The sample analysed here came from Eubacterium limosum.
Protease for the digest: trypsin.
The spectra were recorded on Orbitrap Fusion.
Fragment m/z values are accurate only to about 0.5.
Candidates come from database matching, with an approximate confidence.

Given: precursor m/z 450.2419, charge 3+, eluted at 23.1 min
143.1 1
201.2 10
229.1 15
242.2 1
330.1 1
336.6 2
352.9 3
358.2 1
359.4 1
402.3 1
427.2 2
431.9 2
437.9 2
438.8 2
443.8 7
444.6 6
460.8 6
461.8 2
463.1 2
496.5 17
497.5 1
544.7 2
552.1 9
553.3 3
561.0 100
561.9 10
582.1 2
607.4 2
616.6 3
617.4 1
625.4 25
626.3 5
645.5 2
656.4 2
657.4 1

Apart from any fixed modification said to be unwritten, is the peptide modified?
The answer is no.

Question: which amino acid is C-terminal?
That is lysine (K).

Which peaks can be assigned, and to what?
201.2: a2 or y2-NH3; 229.1: b2; 352.9: b6++; 460.8: y8++; 496.5: y9++; 552.1: y10-H2O++; 561.0: y10++; 616.6: y11-H2O++; 625.4: y11++; 645.5: y6

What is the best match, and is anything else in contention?
VEEAFKDQIAAK (confidence 99%)

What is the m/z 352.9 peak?
m/z: 352.9 | Ion: b6++ | Description: the first 6 residues (VEEAFK), charge 2+

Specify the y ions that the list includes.
y6, y8, y9, y10 and y11.